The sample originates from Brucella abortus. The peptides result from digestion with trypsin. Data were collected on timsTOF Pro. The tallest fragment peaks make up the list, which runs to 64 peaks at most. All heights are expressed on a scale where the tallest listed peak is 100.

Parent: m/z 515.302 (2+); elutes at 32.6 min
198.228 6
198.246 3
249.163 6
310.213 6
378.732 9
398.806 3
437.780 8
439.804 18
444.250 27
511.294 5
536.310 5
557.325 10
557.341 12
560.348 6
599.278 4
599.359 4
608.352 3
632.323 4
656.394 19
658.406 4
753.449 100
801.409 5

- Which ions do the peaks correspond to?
  444.250 is y4 | 557.325 is y5 +L | 656.394 is y6 +V | 753.449 is y7 +P | 249.163 is a2 | 310.213 is internal PVL | 536.310 is internal PVLPE

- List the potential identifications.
  LYPVLPEAK, probability 0.99

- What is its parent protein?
  Acetyl-coenzyme A synthetase (acsA, Q57B76), residues 5 to 13.

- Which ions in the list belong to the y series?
  y4, y5, y6 and y7.

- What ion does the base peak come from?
  m/z 753.449 is due to y7, that is, the last 7 residues (PVLPEAK), charge 1+.

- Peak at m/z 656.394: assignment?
  m/z 656.394 is labelled y6, which refers to the last 6 residues (VLPEAK), charge 1+.